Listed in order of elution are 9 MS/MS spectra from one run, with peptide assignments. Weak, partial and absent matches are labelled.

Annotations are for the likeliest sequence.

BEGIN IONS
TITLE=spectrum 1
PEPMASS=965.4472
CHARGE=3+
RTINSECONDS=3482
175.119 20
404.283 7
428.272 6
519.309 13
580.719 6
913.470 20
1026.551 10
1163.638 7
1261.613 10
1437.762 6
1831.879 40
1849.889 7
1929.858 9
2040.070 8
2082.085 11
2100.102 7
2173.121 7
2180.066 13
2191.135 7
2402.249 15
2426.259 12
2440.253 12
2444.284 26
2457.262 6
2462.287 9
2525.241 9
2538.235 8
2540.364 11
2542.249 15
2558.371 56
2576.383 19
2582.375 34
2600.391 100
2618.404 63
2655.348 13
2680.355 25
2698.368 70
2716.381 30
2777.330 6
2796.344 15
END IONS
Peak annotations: 175.119 y1, 428.272 y3, 404.283 b1, 519.309 b2, 913.470 b6, 1026.551 b7, 1261.613 y11-H3PO4, 1437.762 b11-H3PO4
First choice: [+304.2071]-VDHGAEIITQS[+79.9663]PS[+79.9663]RSSVAS[+79.9663]PRR (prob. 25%); [+304.2071]-VDHGAEIITQS[+79.9663]PSRS[+79.9663]SVAS[+79.9663]PRR (prob. 20%); [+304.2071]-VDHGAEIITQS[+79.9663]PSRSS[+79.9663]VAS[+79.9663]PRR (prob. 20%); [+304.2071]-VDHGAEIITQS[+79.9663]PS[+79.9663]RSS[+79.9663]VASPRR (prob. 5%)
Same sequence; the site is what is uncertain.

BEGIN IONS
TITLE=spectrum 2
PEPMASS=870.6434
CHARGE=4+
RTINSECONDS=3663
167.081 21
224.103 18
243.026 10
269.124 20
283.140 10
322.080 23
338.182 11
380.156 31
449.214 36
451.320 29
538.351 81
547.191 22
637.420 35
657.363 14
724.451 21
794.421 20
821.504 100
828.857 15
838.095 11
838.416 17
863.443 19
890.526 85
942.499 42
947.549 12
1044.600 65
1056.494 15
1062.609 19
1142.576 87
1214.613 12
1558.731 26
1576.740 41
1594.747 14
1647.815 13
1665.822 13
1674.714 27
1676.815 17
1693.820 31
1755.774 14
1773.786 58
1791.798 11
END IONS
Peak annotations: 451.320 y1, 538.351 y2, 637.420 y3, 724.451 y4, 821.504 y5, 1142.576 y8, 657.363 b4, 794.421 b5, 1791.798 b16, 890.526 y6-H3PO4, 947.549 y7-H3PO4, 1044.600 y8-H3PO4, 863.443 b6-H3PO4, 1594.747 b15-H3PO4, 1674.714 b15-H2O, 1693.820 b16-H3PO4, 1773.786 b16-H2O, 283.140 internal PGQ, 322.080 internal S[+79.9663]GP, 547.191 internal PS[+79.9663]PGQ
First choice: [+304.2071]-GSHAHS[+79.9663]GPTSAGSSSVPS[+79.9663]PGQPGS[+79.9663]PSVSK[+304.2071] (prob. 25%); [+304.2071]-GSHAHSGPTS[+79.9663]AGSSSVPS[+79.9663]PGQPGS[+79.9663]PSVSK[+304.2071] (prob. 20%); [+304.2071]-GSHAHSGPTSAGS[+79.9663]SSVPS[+79.9663]PGQPGS[+79.9663]PSVSK[+304.2071] (prob. 20%); [+304.2071]-GSHAHSGPTSAGSS[+79.9663]SVPS[+79.9663]PGQPGS[+79.9663]PSVSK[+304.2071] (prob. 15%)
Same sequence; the site is what is uncertain.

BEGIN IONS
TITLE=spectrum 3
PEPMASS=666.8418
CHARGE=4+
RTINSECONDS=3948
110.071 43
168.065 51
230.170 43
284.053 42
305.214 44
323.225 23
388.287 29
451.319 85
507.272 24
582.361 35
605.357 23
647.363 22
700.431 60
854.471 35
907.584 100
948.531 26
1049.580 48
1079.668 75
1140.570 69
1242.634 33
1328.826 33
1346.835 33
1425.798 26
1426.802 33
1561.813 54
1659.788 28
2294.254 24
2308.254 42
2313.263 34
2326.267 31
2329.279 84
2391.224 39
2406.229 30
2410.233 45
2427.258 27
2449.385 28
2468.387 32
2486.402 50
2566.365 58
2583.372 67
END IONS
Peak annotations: 854.471 y8, 1242.634 b6-H2O, 305.214 tag ion
First choice: [+304.2071]-GN[+0.9840]K[+304.2071]S[+79.9663]PSPPPDGSPAATPEIR (prob. 55%)

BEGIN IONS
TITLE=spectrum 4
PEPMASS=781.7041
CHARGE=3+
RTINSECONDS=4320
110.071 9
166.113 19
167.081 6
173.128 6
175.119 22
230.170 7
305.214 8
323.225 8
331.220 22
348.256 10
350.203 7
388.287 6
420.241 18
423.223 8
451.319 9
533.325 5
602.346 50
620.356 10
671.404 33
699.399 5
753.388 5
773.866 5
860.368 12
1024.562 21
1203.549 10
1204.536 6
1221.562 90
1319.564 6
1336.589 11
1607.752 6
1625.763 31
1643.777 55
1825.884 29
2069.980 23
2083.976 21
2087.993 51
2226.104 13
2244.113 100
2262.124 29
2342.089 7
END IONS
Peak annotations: 175.119 y1, 331.220 y2, 166.113 y2(2+), 1221.562 y11, 1336.589 y12, 773.866 y14(2+), 1643.777 y15, 420.241 b1, 533.325 b2, 860.368 y7-NH3, 1203.549 y11-H2O, 1204.536 y11-NH3, 1319.564 y12-NH3, 1625.763 y15-H2O, 1825.884 y17-H3PO4, 602.346 b3-H3PO4, 699.399 b4-H3PO4, 1024.562 b7-H3PO4, 423.223 internal PPLN[+0.9840], 305.214 tag ion
First choice: [+304.2071]-DLS[+79.9663]PPLN[+0.9840]GSTVSC[+57.0215]SPDRR (prob. 90%)
Theoretical neutral mass: 2342.0898 Da

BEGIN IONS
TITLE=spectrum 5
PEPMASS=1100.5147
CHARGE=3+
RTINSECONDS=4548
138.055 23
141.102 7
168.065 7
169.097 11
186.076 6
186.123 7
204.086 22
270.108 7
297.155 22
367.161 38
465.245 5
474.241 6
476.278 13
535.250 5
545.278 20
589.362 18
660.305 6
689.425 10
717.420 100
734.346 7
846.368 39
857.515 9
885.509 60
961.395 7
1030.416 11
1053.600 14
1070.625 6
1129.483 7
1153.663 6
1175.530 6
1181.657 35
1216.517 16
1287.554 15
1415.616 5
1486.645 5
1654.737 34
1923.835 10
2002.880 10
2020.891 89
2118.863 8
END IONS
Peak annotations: 474.241 y6, 545.278 y7, 660.305 y8, 846.368 y10, 961.395 y11, 2118.863 y23, 476.278 b2, 589.362 b3, 717.420 b4, 885.509 b6, 1053.600 b8, 1181.657 b9, 1030.416 y12-H2O, 1129.483 y13-H2O, 1216.517 y14-H3PO4, 1287.554 y15-H3PO4, 1415.616 y16-H3PO4, 1486.645 y17-H3PO4, 1654.737 y19-H3PO4, 1923.835 y22-H3PO4, 2020.891 y23-H3PO4, 689.425 a4, 857.515 a6, 1153.663 a9, 141.102 internal PA-CO, 169.097 internal PA, 270.108 internal PGD, 297.155 internal QPA, 367.161 internal PPGD, 465.245 internal PAPAQ, 535.250 internal PPGDPA
First choice: [+304.2071]-GNLQPAPAQPPGDPAAQAS[+79.9663]VSN[+0.9840]GEDAGGGAGR (prob. 90%)
Theoretical neutral mass: 3298.5176 Da | Organism: Rattus norvegicus

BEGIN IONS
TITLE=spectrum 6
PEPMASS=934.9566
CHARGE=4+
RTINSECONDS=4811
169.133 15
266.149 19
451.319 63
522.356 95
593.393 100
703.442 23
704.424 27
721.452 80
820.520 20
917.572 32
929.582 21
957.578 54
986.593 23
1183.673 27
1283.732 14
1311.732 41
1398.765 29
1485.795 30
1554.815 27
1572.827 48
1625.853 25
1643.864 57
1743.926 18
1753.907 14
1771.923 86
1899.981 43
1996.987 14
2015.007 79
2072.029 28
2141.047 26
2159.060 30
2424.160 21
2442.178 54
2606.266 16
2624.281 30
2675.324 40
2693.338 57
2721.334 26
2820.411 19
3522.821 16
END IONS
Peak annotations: 451.319 y1, 522.356 y2, 593.393 y3, 721.452 y4, 820.520 y5, 917.572 y6, 957.578 b6, 1183.673 b8, 1311.732 b9, 1398.765 b10, 1485.795 b11, 1572.827 b12, 1643.864 b13, 1771.923 b14, 1899.981 b15, 2015.007 b16, 2072.029 b17, 703.442 y4-H2O, 704.424 y4-NH3, 986.593 y7-H3PO4, 1554.815 b12-H2O, 1625.853 b13-H2O, 1753.907 b14-H2O, 1996.987 b16-H2O, 2141.047 b18-H3PO4, 2442.178 b21-H3PO4, 929.582 a6, 1283.732 a9, 1743.926 a14
First choice: [+304.2071]-ARPSQLPEQSSSAQQN[+0.9840]GS[+79.9663]VSDIS[+79.9663]PVQAAK[+304.2071] (prob. 85%)
Theoretical neutral mass: 3735.8003 Da

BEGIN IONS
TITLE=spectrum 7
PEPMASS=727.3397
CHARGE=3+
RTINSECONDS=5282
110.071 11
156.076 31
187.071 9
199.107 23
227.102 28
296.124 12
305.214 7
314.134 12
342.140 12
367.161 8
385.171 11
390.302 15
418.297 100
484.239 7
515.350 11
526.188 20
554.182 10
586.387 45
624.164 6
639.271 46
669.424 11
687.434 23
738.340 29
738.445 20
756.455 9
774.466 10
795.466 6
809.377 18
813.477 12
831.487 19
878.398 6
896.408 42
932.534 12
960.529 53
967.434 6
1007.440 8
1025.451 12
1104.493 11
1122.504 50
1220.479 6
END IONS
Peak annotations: 156.076 y1, 342.140 y3, 1220.479 y11, 418.297 b1, 515.350 b2, 586.387 b3, 687.434 b4, 774.466 b5, 831.487 b6, 960.529 b7, 526.188 y5-H2O, 639.271 y6-H2O, 738.340 y7-H2O, 809.377 y8-H2O, 896.408 y9-H3PO4, 1025.451 y10-H3PO4, 1122.504 y11-H3PO4, 669.424 b4-H2O, 756.455 b5-H2O, 813.477 b6-H2O, 390.302 a1, 932.534 a7, 187.071 internal GE, 199.107 internal EP-CO, 227.102 internal EP, 110.071 H immonium, 305.214 tag ion
First choice: [+304.2071]-LPATSGEPES[+79.9663]AVISN[+0.9840]GEH (prob. 85%)
Theoretical neutral mass: 2179.0007 Da | Organism: Rattus norvegicus

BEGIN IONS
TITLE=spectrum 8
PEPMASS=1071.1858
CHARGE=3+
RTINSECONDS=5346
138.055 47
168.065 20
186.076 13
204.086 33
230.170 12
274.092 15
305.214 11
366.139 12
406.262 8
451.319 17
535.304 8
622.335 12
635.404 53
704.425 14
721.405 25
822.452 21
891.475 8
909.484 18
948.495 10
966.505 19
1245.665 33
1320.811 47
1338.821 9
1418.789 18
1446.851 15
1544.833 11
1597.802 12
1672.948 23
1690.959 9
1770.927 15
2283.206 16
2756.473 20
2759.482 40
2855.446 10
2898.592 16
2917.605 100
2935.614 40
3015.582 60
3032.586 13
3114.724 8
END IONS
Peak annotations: 451.319 y1, 635.404 y3, 1418.789 y7, 406.262 b1, 535.304 b2, 622.335 b3, 721.405 b4, 822.452 b5, 909.484 b6, 966.505 b7, 704.425 y4-H3PO4, 1320.811 y7-H3PO4, 1544.833 y9-H3PO4, 1770.927 y11-H3PO4, 891.475 b6-H2O, 948.495 b7-H2O, 1245.665 b10-H3PO4, 305.214 tag ion
First choice: [+304.2071]-TESVTSGPLS[+79.9663]PEGS[+79.9663]PSK[+304.2071]S[+79.9663]PSK[+304.2071] (prob. 95%)
Theoretical neutral mass: 3210.5321 Da | Organism: Rattus norvegicus

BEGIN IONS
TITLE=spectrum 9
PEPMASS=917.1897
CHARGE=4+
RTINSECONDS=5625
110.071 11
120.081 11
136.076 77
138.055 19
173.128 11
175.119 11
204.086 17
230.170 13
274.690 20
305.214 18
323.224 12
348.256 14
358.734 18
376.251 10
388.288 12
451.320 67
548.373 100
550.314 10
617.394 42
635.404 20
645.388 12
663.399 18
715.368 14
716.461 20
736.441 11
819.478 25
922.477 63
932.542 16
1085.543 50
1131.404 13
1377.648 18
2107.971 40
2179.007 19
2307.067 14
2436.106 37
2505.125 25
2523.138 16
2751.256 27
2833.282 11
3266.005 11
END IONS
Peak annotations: 451.320 y1, 548.373 y2, 274.690 y2(2+), 715.368 y3, 550.314 b3, 663.399 b4, 922.477 b7, 1085.543 b8, 1377.648 b10, 617.394 y3-H3PO4, 716.461 y4-H3PO4, 358.734 y4-H3PO4(2+), 932.542 y6-H3PO4, 645.388 b4-H2O, 2505.125 b21-NH3, 2833.282 b24-H2O, 635.404 a4, 136.076 Y immonium, 305.214 tag ion
First choice: [+304.2071]-STGLGSDYYELSDSRGNAQESLDTVS[+79.9663]PK[+304.2071] as its M+1 isotope (prob. 85%)
Theoretical neutral mass: 3663.7438 Da | Organism: Rattus norvegicus

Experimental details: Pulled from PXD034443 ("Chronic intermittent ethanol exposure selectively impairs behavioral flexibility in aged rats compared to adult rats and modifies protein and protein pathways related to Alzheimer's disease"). Sample source (organism): Rattus norvegicus. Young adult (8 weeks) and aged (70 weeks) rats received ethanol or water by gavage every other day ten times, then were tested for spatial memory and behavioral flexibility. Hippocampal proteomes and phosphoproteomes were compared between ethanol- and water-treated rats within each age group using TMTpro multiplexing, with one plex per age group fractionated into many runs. Sample conditions: material: hippocampus; time: aged (70 weeks old at start); extract: phosphopeptide enrichment; tmt mix: ethanol gavage and water gavage rats; fraction: 4. Peptides were produced with trypsin as the protease. Acquisition instrument: Q Exactive HF.